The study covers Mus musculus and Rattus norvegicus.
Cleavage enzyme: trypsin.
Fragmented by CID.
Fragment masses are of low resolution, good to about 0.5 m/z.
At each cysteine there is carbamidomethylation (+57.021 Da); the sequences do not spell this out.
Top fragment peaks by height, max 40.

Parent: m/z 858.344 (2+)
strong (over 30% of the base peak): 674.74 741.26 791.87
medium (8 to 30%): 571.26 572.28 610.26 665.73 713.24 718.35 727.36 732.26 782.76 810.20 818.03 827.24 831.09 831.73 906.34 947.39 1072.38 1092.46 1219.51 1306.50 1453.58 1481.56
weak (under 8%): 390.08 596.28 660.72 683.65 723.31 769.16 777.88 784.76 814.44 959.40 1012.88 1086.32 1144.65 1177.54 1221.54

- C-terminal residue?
  The residue is aspartate (D).

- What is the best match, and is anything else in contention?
  FSPYEWHTEEFED
Match confidence: 99%

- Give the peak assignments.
  769.16: y6, 906.34: y7, 1092.46: y8, 1221.54: y9, 1481.56: y11, 741.26: y11²⁺, 784.76: y12²⁺, 810.20: b6, 947.39: b7, 1177.54: b9, 1306.50: b10, 1453.58: b11, 727.36: b11²⁺, 791.87: b12²⁺, 683.65: y10-H2O²⁺, 732.26: y11-H2O²⁺, 596.28: a5

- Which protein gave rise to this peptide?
  Glutamate receptor 2 (Gria2, P23819, Mus musculus), residues 567 to 579 (not unique: other genes encoding it, 1).

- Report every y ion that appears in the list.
  y6, y7, y8, y9, y11 and y12.

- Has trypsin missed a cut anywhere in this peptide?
  Missed cleavages: none.

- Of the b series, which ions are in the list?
  b6, b7, b9, b10, b11 and b12.